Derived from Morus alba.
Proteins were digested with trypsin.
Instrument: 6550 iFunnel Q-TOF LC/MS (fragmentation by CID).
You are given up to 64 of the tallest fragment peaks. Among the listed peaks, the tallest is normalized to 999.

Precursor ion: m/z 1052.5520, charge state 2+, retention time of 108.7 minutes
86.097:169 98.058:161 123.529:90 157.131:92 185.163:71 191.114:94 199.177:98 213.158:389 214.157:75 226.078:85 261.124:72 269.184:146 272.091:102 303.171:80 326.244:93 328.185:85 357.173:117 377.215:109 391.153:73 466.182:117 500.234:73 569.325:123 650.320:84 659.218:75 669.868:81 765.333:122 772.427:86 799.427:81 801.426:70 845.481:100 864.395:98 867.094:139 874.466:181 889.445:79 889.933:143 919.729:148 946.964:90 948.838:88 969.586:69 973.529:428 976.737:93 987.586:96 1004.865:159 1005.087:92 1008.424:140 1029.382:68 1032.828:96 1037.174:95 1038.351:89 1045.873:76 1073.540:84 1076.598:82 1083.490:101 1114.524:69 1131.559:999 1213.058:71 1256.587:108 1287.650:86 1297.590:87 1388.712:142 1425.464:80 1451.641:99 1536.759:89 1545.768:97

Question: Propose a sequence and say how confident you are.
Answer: VLLQDFTGVPAVVDLAC[+57.0215]MR, near certain, 99%

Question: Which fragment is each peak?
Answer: Imm-L/I (86.097) | a2 (185.163) | b2 (213.158) | b3 (326.244) | int VDL (328.185) | int LQD (357.173) | y3 (466.182) | b5 (569.325) | y5 (650.320) | y6 (765.333) | b7-H2O (799.427) | y7 (864.395) | b8 (874.466) | y16²⁺ (889.933) | b9 (973.529) | y10-NH3 (1114.524) | y10 (1131.559) | y12 (1287.650) | y13 (1388.712)

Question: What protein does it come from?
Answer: Aconitate hydratase (L484_026617, W9T0N0, Morus notabilis), residues 147 to 165; the same sequence is also encoded elsewhere (other genes: 1).